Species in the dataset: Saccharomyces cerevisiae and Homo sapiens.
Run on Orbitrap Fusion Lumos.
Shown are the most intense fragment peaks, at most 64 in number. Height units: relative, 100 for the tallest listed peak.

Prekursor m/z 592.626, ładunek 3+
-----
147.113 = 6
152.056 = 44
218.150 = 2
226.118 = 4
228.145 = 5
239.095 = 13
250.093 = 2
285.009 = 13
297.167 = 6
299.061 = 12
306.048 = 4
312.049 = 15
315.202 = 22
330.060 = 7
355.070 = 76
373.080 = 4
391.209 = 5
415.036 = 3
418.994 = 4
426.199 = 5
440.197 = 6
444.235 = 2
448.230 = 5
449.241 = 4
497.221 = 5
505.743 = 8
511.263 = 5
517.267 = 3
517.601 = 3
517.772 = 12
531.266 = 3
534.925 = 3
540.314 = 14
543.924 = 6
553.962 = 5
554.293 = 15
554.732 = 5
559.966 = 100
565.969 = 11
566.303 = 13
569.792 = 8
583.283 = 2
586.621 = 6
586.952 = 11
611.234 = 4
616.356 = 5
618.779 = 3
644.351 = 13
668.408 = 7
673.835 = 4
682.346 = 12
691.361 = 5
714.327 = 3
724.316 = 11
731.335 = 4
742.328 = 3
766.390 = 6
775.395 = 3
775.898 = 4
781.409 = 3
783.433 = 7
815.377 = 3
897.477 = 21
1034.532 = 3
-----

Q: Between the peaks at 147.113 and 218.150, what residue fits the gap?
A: They sit 71.037 apart, and that matches alanine (A) (residue mass 71.037).

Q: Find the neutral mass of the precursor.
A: From (m/z − 1.00728) × 3 we get 1774.856 Da.

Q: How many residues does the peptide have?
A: It has 15 residues.

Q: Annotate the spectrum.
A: 147.113: y1 +K, 218.150: y2 +A, 315.202: y3 +P, 540.314: y5 +PQ, 668.408: y6 +K, 783.433: y7 +D, 897.477: y8 +N, 449.241: y8^2, 1034.532: y9 +H, 517.772: y9^2, 691.361: y12^2 +FSL, 228.145: b2 +RA, 742.328: b6, 440.197: b7^2 +H, 497.221: b8^2 +N, 554.732: b9^2 +D, 618.779: b10^2 +K, 731.335: b12^2 +PQ, 815.377: b14^2 +PA, 297.167: b3-H3PO4, 444.235: b4-H3PO4, 531.266: b5-H3PO4, 611.234: b5-H2O, 644.351: b6-H3PO4, 724.316: b6-H2O, 781.409: b7-H3PO4, 391.209: b7-H3PO4^2, 448.230: b8-H3PO4^2, 505.743: b9-H3PO4^2, 569.792: b10-H3PO4^2, 682.346: b12-H3PO4^2, 714.327: a6, 559.966: p-H3PO4^3, 586.621: p-H2O^3, 586.952: p-NH3^3, 226.118: int(PQ)

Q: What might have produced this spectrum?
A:
1) RAS(ph)FSLHNDKPQPAK	very high

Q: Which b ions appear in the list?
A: b2, b6, b7, b8, b9, b10, b12 and b14.

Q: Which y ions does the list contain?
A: y1, y2, y3, y5, y6, y7, y8, y9 and y12.

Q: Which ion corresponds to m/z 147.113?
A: The peak at m/z 147.113 is y1: the last residue (K), charge 1+.

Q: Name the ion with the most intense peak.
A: mz=559.966; ion=p-H3PO4^3; description=the whole peptide after loss of phosphoric acid